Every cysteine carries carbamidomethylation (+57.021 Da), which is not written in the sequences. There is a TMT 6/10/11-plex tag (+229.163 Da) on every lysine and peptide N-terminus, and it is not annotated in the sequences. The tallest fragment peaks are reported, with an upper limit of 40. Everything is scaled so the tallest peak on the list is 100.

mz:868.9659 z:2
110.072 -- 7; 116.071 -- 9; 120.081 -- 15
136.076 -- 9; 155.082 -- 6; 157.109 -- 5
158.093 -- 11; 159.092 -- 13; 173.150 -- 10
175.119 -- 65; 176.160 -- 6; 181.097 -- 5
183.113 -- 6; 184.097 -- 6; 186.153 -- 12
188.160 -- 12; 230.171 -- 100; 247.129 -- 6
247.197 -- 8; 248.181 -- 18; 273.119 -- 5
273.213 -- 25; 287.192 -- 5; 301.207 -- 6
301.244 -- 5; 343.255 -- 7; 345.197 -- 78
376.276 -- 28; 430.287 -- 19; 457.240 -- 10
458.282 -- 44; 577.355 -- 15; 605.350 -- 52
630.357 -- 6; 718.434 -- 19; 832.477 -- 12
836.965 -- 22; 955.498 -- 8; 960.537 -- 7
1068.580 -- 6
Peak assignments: 120.081 [Imm-F], 157.109 [y1-H2O], 158.093 [y1-NH3], 175.119 [y1], 230.171 [whole tag], 273.119 [y2-NH3], 345.197 [b1], 430.287 [a2], 458.282 [b2], 577.355 [a3], 605.350 [b3], 630.357 [y5], 718.434 [b4], 832.477 [b5], 836.965 [prec-CH4SO^2+], 955.498 [y8-CH4SO], 960.537 [b6], 1068.580 [y9-CH4SO]
Likeliest peptide: DLFINQM[Oxidation]NLLDR, probability 99%
PTMs: oxidation on M7 | Mass error: +2.4 ppm | Share of listed intensity explained: 69% | Backbone bonds with an ion: 8 of 11 | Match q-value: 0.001 | Species: Emiliania huxleyi | Stretches of unproven order: N8-D11

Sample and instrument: The biological source of the sample is Emiliania huxleyi. The protease here was trypsin. Tandem mass spectra were obtained on Q Exactive HF by means of HCD fragmentation.